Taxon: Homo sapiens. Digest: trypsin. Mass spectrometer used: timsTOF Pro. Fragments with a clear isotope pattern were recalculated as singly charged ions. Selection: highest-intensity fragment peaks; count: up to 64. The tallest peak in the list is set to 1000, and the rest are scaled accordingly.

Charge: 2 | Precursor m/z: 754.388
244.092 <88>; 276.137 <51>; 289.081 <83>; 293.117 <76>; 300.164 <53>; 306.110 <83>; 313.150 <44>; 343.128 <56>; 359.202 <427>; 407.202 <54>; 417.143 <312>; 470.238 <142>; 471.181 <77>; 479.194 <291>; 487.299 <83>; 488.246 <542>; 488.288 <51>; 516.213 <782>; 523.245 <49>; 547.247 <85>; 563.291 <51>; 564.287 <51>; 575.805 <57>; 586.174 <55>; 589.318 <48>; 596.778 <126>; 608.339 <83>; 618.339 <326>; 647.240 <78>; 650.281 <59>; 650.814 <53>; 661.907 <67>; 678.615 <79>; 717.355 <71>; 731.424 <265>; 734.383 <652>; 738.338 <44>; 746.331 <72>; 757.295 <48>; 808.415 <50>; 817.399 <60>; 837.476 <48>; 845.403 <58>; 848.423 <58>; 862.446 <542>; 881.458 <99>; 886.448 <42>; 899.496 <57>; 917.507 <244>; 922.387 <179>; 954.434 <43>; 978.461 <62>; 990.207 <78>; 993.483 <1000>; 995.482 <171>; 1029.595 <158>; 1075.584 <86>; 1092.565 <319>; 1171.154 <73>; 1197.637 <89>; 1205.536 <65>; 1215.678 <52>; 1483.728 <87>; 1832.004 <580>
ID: YEWIGQLMGAALR
Match confidence: strong, 90%
Mods: none
Elemental formula: C69H106N18O18S
Calculated mass: 1506.7653 Da
Share of listed intensity explained: 13%
Cleavages seen: 5 of 12
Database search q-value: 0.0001
From protein: E3 ubiquitin-protein ligase HECTD3 (HECTD3, Q5T447)
Protein positions: 598-610
Taxon: Homo sapiens
Precursor neutral mass: 1506.761 Da
Residues the ladder does not order: Y1-E2, I4-Q6, G9-R13
Ions assigned: 293.117 = b2, 479.194 = b3, 487.299 = y5, 608.339 = y11(2+), 618.339 = y6, 731.424 = y7, 1029.595 = y10, 1215.678 = y11